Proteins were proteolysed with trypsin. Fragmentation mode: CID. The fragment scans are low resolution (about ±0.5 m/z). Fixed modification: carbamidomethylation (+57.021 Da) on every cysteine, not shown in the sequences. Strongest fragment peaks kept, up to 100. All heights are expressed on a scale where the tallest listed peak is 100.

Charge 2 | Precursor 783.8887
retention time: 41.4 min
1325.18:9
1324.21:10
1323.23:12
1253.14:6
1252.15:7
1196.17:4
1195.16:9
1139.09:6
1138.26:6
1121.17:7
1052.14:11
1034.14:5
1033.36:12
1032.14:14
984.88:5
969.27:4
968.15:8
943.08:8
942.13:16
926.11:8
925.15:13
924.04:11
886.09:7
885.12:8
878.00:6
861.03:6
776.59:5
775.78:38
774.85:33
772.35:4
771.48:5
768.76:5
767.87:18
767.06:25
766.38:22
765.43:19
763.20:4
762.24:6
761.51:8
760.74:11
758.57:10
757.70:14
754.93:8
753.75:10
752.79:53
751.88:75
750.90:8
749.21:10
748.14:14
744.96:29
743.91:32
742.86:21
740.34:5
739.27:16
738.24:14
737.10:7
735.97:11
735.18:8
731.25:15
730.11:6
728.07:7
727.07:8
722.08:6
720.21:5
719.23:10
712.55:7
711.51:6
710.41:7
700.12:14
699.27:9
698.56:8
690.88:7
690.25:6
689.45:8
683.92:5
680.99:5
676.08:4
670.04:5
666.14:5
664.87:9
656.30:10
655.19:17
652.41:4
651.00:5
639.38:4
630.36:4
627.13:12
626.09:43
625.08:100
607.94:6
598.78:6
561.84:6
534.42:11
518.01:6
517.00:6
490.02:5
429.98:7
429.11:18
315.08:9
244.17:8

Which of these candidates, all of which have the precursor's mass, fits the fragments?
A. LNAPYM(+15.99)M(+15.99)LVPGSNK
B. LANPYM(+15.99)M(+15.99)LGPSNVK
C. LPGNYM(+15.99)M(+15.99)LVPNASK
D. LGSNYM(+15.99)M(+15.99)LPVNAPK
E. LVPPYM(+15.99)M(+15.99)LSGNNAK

(D)
Series b and y, matched ions: 3 for A, 2 for B, 2 for C, 17 for D and 2 for E.

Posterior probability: 99%
Labelled peaks: [(315.08, "y3"), (429.11, "y4"), (625.08, "y6"), (738.24, "y7"), (885.12, "y8"), (1032.14, "y9"), (1195.16, "y10"), (655.19, "y11^2"), (698.56, "y12^2"), (942.13, "b8"), (1138.26, "b10"), (1323.23, "b12"), (517.00, "b5-H2O"), (664.87, "b6-NH3"), (924.04, "b8-H2O"), (925.15, "b8-NH3"), (1121.17, "b10-NH3"), (774.85, "precursor-H2O^2"), (775.78, "precursor-NH3^2"), (429.98, "y4 13C"), (626.09, "y6 13C"), (926.11, "b8-NH3 13C"), (943.08, "b8 13C"), (1139.09, "b10 13C"), (1196.17, "y10 13C"), (1324.21, "b12 13C")]